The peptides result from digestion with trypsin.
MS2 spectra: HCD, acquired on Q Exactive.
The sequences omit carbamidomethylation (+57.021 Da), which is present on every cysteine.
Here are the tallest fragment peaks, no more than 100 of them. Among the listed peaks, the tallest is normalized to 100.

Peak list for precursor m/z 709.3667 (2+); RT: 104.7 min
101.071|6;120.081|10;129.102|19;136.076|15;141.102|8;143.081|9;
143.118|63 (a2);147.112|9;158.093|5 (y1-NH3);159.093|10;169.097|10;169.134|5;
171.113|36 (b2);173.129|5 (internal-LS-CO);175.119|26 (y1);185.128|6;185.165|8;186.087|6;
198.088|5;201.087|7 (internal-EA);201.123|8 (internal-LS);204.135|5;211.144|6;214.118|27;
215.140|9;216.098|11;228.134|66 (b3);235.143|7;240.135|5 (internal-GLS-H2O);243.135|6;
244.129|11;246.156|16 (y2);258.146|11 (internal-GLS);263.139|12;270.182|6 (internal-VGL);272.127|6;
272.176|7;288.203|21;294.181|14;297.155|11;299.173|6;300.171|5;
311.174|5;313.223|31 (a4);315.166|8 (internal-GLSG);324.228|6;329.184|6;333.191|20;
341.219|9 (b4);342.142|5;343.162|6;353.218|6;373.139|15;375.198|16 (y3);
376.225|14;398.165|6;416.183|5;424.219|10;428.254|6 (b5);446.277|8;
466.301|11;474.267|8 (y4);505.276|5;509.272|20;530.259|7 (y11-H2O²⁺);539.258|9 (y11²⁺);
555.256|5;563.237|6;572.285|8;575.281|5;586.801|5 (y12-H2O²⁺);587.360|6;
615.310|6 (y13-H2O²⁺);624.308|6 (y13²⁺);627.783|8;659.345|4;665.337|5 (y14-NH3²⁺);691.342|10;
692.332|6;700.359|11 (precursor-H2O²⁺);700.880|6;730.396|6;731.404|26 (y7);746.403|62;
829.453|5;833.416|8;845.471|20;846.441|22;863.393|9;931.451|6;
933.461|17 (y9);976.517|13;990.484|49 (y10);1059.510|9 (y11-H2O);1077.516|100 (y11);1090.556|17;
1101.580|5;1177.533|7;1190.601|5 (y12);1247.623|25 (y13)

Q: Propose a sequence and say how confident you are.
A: AVGLSGSDGSLVEAR
Assignment confidence: high
Runners-up: none

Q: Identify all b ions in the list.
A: b2, b3, b4 and b5.